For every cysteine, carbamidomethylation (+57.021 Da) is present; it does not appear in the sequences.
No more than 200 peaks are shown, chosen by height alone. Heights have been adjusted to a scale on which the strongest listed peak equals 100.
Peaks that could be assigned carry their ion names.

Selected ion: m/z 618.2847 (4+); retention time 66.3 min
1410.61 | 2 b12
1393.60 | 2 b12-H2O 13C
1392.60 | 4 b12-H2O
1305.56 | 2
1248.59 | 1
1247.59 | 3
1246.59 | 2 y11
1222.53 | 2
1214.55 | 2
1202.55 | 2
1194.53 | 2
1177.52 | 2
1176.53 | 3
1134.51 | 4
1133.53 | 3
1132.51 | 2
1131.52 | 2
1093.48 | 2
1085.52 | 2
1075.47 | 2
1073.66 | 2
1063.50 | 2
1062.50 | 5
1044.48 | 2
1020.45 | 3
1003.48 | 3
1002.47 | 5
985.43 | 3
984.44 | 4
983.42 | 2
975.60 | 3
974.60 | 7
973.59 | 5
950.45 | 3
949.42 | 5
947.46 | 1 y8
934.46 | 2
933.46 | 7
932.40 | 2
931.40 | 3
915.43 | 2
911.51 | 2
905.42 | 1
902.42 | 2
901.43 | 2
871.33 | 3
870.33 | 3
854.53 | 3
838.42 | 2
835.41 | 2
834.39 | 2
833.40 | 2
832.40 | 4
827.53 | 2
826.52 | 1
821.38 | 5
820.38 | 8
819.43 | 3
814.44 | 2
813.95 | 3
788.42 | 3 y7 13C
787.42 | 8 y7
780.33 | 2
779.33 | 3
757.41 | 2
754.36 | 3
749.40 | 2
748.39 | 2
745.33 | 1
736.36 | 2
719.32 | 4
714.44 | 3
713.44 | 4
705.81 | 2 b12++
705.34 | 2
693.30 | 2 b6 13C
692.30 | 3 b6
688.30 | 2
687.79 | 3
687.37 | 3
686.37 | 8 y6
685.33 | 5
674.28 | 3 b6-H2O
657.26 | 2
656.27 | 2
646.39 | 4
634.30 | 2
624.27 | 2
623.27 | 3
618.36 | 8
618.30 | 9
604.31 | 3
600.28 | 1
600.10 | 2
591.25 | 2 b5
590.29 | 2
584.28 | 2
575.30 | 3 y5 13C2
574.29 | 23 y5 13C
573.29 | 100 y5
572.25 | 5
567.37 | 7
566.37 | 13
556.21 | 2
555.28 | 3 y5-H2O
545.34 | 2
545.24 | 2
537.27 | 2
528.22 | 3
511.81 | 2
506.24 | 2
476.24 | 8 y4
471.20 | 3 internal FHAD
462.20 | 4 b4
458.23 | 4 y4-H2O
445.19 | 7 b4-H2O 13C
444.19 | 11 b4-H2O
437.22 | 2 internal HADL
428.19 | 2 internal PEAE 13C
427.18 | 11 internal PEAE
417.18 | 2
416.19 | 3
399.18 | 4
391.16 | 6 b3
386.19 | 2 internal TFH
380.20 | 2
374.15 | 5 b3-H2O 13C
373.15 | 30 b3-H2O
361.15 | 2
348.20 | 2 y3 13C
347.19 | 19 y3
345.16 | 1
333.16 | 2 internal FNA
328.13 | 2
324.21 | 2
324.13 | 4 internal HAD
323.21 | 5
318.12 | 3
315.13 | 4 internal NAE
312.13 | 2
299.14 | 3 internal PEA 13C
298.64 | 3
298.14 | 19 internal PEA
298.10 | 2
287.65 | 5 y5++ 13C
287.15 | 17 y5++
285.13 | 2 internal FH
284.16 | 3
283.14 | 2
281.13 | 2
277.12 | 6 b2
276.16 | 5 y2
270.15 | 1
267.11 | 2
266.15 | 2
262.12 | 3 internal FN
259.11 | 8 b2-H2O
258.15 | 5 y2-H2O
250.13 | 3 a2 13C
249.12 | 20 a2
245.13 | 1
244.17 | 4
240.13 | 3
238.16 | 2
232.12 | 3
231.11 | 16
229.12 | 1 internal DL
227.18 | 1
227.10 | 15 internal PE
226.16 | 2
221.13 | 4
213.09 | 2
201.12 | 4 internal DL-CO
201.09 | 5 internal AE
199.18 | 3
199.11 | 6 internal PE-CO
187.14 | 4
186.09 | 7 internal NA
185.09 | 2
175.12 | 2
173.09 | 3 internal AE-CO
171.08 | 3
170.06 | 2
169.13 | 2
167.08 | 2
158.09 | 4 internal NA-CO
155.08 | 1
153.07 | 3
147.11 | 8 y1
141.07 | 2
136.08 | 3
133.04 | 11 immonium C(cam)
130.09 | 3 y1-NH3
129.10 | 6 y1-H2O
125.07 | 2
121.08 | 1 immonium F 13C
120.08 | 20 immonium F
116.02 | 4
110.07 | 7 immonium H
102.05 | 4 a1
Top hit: EFNAETFTFHADLCTLPEAEK - 0.99
Formula: C110H160N26O37S
Matched intensity: 56%
Source protein: Albumin (ALB, A0A6J2DJK1)
Organism: Zalophus californianus
Precursor neutral mass: 2469.110 Da

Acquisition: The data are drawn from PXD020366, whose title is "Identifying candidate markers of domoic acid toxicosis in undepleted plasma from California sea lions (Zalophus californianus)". The sample comes from Zalophus californianus. Sample details: material: plasma, undepleted. Protease used: trypsin. For these measurements the instrument was Orbitrap Fusion Lumos.